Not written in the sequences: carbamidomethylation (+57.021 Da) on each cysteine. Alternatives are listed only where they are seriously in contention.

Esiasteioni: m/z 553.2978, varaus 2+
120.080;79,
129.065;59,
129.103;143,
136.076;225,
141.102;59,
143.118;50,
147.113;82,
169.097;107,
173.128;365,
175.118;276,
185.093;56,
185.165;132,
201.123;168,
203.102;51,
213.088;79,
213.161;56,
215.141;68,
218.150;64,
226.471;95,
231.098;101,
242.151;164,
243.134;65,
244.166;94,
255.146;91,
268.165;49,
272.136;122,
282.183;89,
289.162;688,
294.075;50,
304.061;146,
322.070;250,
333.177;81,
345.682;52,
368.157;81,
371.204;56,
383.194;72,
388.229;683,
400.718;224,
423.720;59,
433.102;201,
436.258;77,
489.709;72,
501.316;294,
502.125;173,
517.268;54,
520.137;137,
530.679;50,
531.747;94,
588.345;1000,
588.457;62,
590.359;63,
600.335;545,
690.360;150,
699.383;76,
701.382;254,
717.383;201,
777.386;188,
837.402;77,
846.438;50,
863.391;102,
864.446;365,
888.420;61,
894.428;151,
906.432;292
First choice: AGIYTPAVDAK 0.99
Modified residues: none
Theoretical neutral mass: 1104.5815 Da
Explained intensity: 23%
Cleavages seen: 7 of 10
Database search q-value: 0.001
Precursor neutral mass: 1104.581 Da
Stretches of unproven order: A1-G2, P6-V8
Ion assignments: 147.113 = y1+ +K; 218.150 = y2+ +A; 333.177 = y3+ +D; 600.335 = y6+ +PAV; 701.382 = y7+ +T; 864.446 = y8+ +Y; 129.065 = b2+ +AG; 242.151 = b3+ +I; 129.103 = y1-H2O+; 201.123 = y2-NH3+; 846.438 = y8-H2O+; 423.720 = y8-H2O++; 268.165 = internal-PAV; 383.194 = internal-PAVD; 136.076 = imm Y

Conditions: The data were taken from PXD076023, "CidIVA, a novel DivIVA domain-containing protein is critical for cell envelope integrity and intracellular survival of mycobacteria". Recorded for this sample: organism: Mycobacterium smegmatis; material: cell lysate immunoprecipitate; treatment: anti-FLAG pull-down; time: 12 h growth. The peptides result from digestion with trypsin. Precursors were fragmented using HCD; instrument: orbitrap.